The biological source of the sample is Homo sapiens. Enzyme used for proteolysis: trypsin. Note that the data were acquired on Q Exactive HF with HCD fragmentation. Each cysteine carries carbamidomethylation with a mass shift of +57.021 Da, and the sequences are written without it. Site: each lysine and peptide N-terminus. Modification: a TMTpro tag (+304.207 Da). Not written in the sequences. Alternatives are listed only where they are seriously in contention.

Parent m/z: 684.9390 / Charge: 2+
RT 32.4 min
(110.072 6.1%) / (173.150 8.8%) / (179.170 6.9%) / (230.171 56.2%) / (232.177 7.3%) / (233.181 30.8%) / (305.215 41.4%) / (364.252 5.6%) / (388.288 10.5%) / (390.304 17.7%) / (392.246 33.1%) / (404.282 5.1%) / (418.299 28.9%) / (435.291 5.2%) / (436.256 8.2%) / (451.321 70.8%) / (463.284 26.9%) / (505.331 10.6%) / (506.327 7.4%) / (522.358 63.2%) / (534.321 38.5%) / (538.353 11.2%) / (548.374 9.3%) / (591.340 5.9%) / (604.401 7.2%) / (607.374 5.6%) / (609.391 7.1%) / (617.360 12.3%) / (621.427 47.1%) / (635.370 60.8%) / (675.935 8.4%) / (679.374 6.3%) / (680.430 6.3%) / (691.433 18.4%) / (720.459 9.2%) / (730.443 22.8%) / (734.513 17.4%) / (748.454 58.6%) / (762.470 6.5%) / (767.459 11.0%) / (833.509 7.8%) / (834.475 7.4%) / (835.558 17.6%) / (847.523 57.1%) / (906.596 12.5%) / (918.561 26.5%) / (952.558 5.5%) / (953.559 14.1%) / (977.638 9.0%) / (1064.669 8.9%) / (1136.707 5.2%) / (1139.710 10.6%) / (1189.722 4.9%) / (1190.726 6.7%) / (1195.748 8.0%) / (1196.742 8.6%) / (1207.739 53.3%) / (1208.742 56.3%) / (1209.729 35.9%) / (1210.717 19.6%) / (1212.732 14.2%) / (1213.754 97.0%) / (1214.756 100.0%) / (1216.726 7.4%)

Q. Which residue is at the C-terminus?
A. Lysine, i.e. K.

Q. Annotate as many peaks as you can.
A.
y1 +K	451.321
y2 +A	522.358
y3 +V	621.427
y4 +I	734.513
y5 +T	835.558
y6 +A	906.596
y7 +A	977.638
b1 +S	392.246
b2 +A	463.284
b3 +A	534.321
b4 +T	635.370
b5 +I	748.454
b6 +V	847.523
b7 +A	918.561
y2-NH3	505.331
y3-NH3	604.401
b4-H2O	617.360
b5-H2O	730.443
a1	364.252
a2	435.291
a3	506.327
a4	607.374
a5	720.459
p-H2O++	675.935
intact tag	305.215

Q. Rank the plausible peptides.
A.
1. SAATIVAK (0.99)

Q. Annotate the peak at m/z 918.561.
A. m/z 918.561 represents b7, namely the first 7 residues (SAATIVA), charge 1+.

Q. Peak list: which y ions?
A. y1, y2, y3, y4, y5, y6 and y7.